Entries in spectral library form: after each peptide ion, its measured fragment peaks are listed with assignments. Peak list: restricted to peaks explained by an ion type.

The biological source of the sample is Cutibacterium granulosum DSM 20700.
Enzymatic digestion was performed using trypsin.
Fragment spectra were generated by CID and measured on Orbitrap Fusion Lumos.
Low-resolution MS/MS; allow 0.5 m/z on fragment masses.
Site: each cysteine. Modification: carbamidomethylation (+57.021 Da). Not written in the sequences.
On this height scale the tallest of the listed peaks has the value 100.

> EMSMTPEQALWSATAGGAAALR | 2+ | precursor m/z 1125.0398
359.2|17.2 (y3)
558.3|16.6 (y6)
562.2|13.5 (b5-H2O)
580.2|14.5 (b5)
615.4|66.1 (y7)
616.3|16.1 (y7 isotope)
686.3|53.0 (y8)
787.5|38.7 (y9)
806.3|15.0 (b7)
858.6|30.3 (y10)
859.5|15.9 (y10 isotope)
945.6|100.0 (y11)
946.7|40.3 (y11 isotope)
1005.6|22.1 (b9)
1100.6|22.9 (b10-H2O)
1101.7|16.8 (b10-H2O isotope)
1131.7|78.8 (y12)
1244.7|25.2 (y13)
1245.9|14.4 (y13 isotope)
1286.7|22.6 (b11-H2O)
1287.6|26.5 (b11-NH3)
1443.9|17.2 (y15)
1617.8|21.5 (b15-NH3)
1670.0|68.8 (y17)
1671.0|58.3 (y17 isotope)
How sure: very strong, 99%

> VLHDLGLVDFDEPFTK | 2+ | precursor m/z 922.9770
350.2|25.7 (b3)
395.3|4.0 (y3)
465.3|30.2 (b4)
492.3|66.3 (y4)
493.3|5.8 (y4 isotope)
550.4|11.9 (a5)
578.4|41.8 (b5)
603.3|30.7 (y5-H2O)
604.3|8.7 (y5-H2O isotope)
621.4|40.6 (y5)
622.4|6.7 (y5 isotope)
635.4|36.4 (b6)
636.4|6.3 (b6 isotope)
720.6|4.7 (a7)
730.5|7.8 (b7-H2O)
736.3|17.1 (y6)
748.5|70.9 (b7)
749.6|16.8 (b7 isotope)
817.1|68.3 (y14 2+)
819.5|5.8 (a8)
847.6|66.2 (b8)
848.6|18.0 (b8 isotope)
883.5|31.7 (y7)
884.5|5.6 (y7 isotope)
914.2|22.4 (p-H2O 2+)
962.5|20.2 (b9)
963.6|8.3 (b9 isotope)
998.5|71.0 (y8)
999.5|17.0 (y8 isotope)
1097.6|76.7 (y9)
1098.6|25.3 (y9 isotope)
1109.6|13.5 (b10)
1110.7|5.5 (b10 isotope)
1210.7|24.2 (y10)
1211.7|5.0 (y10 isotope)
1224.7|30.6 (b11)
1225.6|12.6 (b11 isotope)
1267.7|100.0 (y11)
1268.7|43.7 (y11 isotope)
1353.8|39.1 (b12)
1354.8|17.9 (b12 isotope)
1380.8|35.1 (y12)
1381.7|10.1 (y12 isotope)
1495.9|34.3 (y13)
1496.8|20.6 (y13 isotope)
1597.9|5.2 (b14)
1632.9|5.1 (y14)
How sure: very strong, 99%

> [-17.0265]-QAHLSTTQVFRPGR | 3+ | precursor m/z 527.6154
292.2|11.6 (a3)
312.2|2.7 (y3-NH3)
320.2|58.1 (b3)
329.2|6.9 (y3)
405.2|26.1 (a4)
430.3|2.2 (y7 2+)
433.3|32.6 (b4)
434.3|6.3 (b4 isotope)
467.2|14.7 (y12 3+ or y4-H2O)
520.4|14.2 (b5)
531.4|2.7 (y9 2+)
575.0|100.0 (y10 2+)
615.4|7.0 (y5-NH3)
631.6|48.4 (y11 2+)
850.5|2.8 (b8)
How sure: very strong, 99%